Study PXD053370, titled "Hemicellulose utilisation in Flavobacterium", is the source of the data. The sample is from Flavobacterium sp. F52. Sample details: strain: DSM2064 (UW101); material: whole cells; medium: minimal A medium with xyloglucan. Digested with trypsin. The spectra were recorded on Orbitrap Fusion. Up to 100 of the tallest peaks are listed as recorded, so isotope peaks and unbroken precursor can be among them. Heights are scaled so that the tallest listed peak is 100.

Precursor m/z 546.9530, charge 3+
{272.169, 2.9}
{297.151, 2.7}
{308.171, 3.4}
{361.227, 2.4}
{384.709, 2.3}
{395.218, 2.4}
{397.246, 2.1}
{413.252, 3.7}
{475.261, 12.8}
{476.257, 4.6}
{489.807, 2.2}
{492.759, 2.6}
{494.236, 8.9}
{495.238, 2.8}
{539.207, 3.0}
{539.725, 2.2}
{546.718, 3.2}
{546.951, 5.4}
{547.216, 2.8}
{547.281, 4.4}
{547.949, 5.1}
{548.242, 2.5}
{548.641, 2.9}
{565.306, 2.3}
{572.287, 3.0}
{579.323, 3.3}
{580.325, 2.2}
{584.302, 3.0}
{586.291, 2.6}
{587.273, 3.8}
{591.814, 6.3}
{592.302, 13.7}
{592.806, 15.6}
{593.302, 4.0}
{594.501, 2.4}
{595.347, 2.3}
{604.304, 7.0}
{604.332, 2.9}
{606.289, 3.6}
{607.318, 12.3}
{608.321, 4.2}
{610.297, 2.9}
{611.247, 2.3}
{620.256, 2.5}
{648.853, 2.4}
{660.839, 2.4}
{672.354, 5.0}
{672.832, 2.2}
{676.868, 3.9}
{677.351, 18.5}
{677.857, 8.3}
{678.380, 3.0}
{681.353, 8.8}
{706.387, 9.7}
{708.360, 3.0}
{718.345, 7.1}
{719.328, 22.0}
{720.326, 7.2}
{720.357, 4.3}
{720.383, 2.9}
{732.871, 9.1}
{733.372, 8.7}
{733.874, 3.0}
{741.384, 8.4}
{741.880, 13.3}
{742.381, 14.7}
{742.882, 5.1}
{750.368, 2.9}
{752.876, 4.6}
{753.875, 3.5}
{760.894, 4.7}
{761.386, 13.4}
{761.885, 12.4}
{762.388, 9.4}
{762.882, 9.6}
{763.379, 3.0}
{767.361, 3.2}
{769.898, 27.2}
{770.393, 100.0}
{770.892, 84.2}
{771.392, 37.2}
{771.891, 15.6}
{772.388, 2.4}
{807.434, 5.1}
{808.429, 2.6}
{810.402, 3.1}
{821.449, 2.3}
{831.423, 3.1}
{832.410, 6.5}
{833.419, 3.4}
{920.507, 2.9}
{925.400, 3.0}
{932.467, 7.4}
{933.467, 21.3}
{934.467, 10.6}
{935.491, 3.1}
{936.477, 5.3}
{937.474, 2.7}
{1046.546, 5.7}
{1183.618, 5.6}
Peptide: VGEGIHLTLNENSVR with an M+1 precursor
Confidence: 0.90
Modifications: none
Elemental formula: C69H116N22O24
Share of listed intensity explained: 59%
Backbone bonds with an ion: 10 of 14
Order not fixed by the main ion series: G4-I5, N12-R15
What each peak is:
475.261 y4
604.304 y5
718.345 y6
831.423 y7
932.467 y8
591.814 y10++
676.868 y12++
741.384 y13++
769.898 y14++
297.151 b6++
706.387 b7
807.434 b8
920.507 b9
586.291 y5-H2O
587.273 y5-NH3
732.871 y13-NH3++
760.894 y14-H2O++
761.386 y14-NH3++
395.218 b8-H2O++
308.171 internal GIH
733.372 y13-NH3++ iso1
733.874 y13-NH3++ iso2
741.880 y13++ iso1
742.381 y13++ iso2
742.882 y13++ iso3
761.885 y14-NH3++ iso1
762.388 y14-NH3++ iso2
770.393 y14++ iso1
770.892 y14++ iso2
771.392 y14++ iso3
933.467 y8 iso1
934.467 y8 iso2